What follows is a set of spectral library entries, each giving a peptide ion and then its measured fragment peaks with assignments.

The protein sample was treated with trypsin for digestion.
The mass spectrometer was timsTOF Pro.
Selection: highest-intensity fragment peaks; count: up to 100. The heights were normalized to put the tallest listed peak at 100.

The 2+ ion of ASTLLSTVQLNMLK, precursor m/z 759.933
* 212.141;2.0
* 214.151;2.0
* 215.138;1.8 int(TL)
* 241.166;2.2
* 242.110;12.4 b3-H2O
* 260.121;3.8 b3
* 284.156;4.0
* 296.192;4.7
* 310.211;3.4 int(TLL-H2O)
* 320.158;2.1
* 327.200;3.0
* 328.180;2.1
* 328.224;2.9 int(TLL)
* 329.193;2.2
* 345.209;3.1 a4
* 346.214;3.3
* 355.192;20.8 b4-H2O
* 355.208;3.3
* 359.174;2.5 int(LNM)
* 367.236;2.3
* 373.159;2.1
* 373.207;11.3 b4
* 373.216;6.0
* 391.235;8.3 y3
* 394.255;2.9
* 397.249;2.5
* 400.258;2.4
* 415.252;4.5 int(STLL)
* 422.271;2.8
* 441.267;4.7
* 450.270;2.5
* 458.297;6.0 a5
* 468.280;5.0 b5-H2O
* 480.252;2.0
* 486.289;3.2 b5
* 487.232;1.8 int(QLNM)
* 487.287;4.4
* 488.249;3.6 y4-NH3
* 496.315;2.1
* 498.273;3.2
* 501.253;2.0
* 505.281;4.3 y4
* 511.267;2.0
* 525.270;2.3
* 529.295;3.1
* 552.245;1.9
* 556.314;5.0
* 572.319;9.1
* 597.359;2.9
* 600.318;2.3
* 607.841;2.2
* 616.350;2.4
* 618.364;15.1 y5
* 625.322;2.0
* 630.248;2.9
* 638.349;3.0
* 641.864;2.5
* 642.339;4.5
* 642.383;4.3
* 657.314;2.6
* 658.897;2.0
* 665.307;2.4
* 687.349;7.6
* 701.873;2.0
* 707.890;2.2
* 715.401;2.3 y13-H2O++
* 737.412;3.8
* 741.355;1.9
* 746.422;27.7 y6
* 751.427;3.8
* 756.424;2.6
* 757.355;2.7
* 762.402;2.0
* 773.447;1.9
* 774.382;2.0
* 813.092;2.4
* 829.469;3.5
* 833.452;2.4
* 839.472;4.4
* 843.419;4.0
* 843.451;2.1
* 845.489;23.7 y7
* 846.545;2.2
* 848.448;1.9
* 859.471;3.4
* 871.470;1.9
* 901.340;2.3
* 931.554;2.1
* 946.538;26.4 y8
* 980.524;3.6
* 985.555;4.6
* 1016.538;1.9 y9-NH3
* 1033.567;100.0 y9
* 1061.524;2.8
* 1128.618;2.0 b11
* 1130.629;5.7
* 1146.654;35.2 y10
* 1324.755;6.5
* 1342.787;5.8
* 1456.791;10.7
Certainty: confident